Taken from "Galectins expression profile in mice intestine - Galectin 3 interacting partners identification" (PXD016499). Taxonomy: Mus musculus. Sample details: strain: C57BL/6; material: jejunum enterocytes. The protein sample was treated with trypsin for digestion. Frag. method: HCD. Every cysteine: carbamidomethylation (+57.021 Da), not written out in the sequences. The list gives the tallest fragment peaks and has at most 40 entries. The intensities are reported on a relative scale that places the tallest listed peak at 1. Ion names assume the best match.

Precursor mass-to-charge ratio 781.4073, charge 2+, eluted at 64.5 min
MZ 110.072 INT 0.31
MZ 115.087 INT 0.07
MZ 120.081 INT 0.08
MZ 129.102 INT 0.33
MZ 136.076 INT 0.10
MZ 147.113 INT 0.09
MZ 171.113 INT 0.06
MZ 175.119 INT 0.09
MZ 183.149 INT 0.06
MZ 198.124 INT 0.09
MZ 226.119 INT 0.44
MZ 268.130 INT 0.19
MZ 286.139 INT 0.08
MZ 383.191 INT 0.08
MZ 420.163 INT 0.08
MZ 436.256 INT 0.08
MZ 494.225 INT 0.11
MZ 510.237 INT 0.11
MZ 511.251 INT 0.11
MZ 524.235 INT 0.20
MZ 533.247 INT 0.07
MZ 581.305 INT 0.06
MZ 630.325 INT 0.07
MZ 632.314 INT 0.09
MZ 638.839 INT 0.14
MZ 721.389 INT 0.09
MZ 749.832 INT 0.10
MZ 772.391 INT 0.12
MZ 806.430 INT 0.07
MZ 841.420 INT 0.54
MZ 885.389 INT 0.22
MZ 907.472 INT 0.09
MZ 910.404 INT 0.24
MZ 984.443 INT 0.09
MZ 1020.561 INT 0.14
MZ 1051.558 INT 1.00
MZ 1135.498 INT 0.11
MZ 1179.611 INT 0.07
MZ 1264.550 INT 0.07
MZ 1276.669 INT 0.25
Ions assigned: 175.119: y1 +R; 581.305: y5; 841.420: y7 +PY; 1051.558: y9 +PI; 1179.611: y10 +Q; 1276.669: y11 +P; 638.839: y11^2; 286.139: b2 +[Formyl]-EK; 383.191: b3 +P; 511.251: b4 +Q; 721.389: b6 +PI; 630.325: y11-17^2; 268.130: b2-18; 494.225: b4-17; 198.124: internal-PQ-28; 226.119: internal-PQ; 436.256: internal-PQPI; 136.076: immonium Y
Suggested sequence: [Formyl]-EKPQPIPYVYGSR (0.85); else anything else (0.15)
Chemical formula: C72H108N18O21 | Calculated mass: 1560.7936 Da | Precursor error: +4.1 ppm | Share of listed intensity explained: 56% | Bond coverage: 6 of 12 | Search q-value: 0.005 | Residues whose order the peaks leave open: E1-K2, P5-I6, P7-Y8, V9-S12